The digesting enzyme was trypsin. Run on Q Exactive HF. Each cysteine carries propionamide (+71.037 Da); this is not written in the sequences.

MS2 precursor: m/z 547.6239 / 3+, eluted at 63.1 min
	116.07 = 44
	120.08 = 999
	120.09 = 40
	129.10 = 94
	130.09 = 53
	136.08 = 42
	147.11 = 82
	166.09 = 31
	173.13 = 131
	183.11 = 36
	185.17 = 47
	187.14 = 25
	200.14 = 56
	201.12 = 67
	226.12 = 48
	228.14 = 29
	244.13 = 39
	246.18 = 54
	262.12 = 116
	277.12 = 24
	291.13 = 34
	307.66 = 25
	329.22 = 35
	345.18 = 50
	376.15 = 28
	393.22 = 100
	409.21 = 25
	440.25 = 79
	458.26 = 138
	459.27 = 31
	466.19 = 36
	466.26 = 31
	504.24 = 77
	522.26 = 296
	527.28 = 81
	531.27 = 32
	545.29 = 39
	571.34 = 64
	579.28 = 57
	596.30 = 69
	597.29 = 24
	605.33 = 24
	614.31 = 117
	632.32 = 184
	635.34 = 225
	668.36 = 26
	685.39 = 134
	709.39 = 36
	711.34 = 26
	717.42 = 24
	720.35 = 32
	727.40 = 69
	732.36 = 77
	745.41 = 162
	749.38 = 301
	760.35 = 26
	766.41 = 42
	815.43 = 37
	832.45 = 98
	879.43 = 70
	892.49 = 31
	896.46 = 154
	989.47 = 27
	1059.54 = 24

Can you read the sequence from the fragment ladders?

The uncharged mass of the precursor at m/z 547.6239 (3+) is 1639.850 Da.

y series (read from the C-terminus; start 19.018, water plus a proton):
y1 147.11: +128.09 = K
y2 246.18: +99.07 = V
y3 393.22: +147.04 = M(+15.99)
y4 522.26: +129.04 = E
y5 635.34: +113.08 = L/I
y6 749.38: +114.04 = N
y7 896.46: +147.08 = F
Spacing between the final y ion and MH+: 744.40 = a stretch that the mass alone does not identify

b ions, from the N-terminus, starting at a proton (1.007):
b2 244.13: +243.12 = tentatively D + K, or R + S, order unknown
b3 345.18: +101.05 = T
b4 458.26: +113.08 = L/I
b5 545.29: +87.03 = S
b6 632.32: +87.03 = S
b7 745.41: +113.09 = L/I
b8 892.49: +147.08 = F

That gives [gap 243.12]TLSSLFNLEM[+15.9949]VK; these steps do not settle the rest. Read L as L or I.

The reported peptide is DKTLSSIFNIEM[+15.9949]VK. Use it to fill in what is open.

Gap 243.12 -> DK (243.122)
Total: 1639.849 Da calculated, 1639.850 Da from the precursor.

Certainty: 99%
Assigned peaks: 120.08 imm F | 129.10 y1-H2O | 130.09 y1-NH3 | 147.11 y1 | 173.13 internal-LS-CO | 183.11 internal-LS-H2O | 200.14 internal-NI-CO | 201.12 internal-LS | 226.12 b2-H2O | 228.14 internal-NI | 244.13 b2 | 246.18 y2 | 262.12 internal-FN | 307.66 b6-H2O²⁺ | 329.22 y3-CH4SO | 345.18 b3 | 376.15 internal-EM[+15.9949]V | 393.22 y3 | 440.25 b4-H2O | 458.26 b4 | 504.24 y4-H2O | 522.26 y4 | 527.28 b5-H2O | 545.29 b5 | 571.34 y5-CH4SO | 614.31 b6-H2O | 632.32 b6 | 635.34 y5 | 685.39 y6-CH4SO | 717.42 a7 | 727.40 b7-H2O | 732.36 y6-NH3 | 745.41 b7 | 749.38 y6 | 879.43 y7-NH3 | 892.49 b8 | 896.46 y7